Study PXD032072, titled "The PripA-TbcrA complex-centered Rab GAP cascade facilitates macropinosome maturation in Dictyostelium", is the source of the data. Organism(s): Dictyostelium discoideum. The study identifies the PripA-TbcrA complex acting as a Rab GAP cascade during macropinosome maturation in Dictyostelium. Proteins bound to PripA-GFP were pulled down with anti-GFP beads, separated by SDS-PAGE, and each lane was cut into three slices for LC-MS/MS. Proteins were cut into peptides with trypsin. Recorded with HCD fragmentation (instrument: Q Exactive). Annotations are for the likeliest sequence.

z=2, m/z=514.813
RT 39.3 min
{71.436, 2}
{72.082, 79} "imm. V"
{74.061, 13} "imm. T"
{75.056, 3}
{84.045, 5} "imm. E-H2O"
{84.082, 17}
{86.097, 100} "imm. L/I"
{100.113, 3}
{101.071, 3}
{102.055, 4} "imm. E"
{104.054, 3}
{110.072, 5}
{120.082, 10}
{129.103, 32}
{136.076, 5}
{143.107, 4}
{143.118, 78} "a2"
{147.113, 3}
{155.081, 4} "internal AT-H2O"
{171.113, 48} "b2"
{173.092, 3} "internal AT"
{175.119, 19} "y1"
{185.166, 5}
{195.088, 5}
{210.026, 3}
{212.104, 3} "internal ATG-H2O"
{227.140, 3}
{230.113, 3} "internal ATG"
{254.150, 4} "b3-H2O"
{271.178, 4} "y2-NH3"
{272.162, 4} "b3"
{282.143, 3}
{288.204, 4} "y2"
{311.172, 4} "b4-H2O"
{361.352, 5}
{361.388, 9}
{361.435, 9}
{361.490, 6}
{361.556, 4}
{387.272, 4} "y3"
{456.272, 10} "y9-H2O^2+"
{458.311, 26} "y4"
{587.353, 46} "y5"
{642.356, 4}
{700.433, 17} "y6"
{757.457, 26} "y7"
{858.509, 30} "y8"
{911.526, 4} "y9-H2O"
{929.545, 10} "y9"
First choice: VATGIEAVIR 99%
Formula: C45H81N13O14
Theoretical neutral mass: 1027.6026 Da
Bonds covered: 9 of 9
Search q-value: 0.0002
Protein match: PA-phosphatase related-family protein DDB_G0284367 (DDB_G0284367, Q54PR7)
Position in protein: 135-144
Organism: Dictyostelium discoideum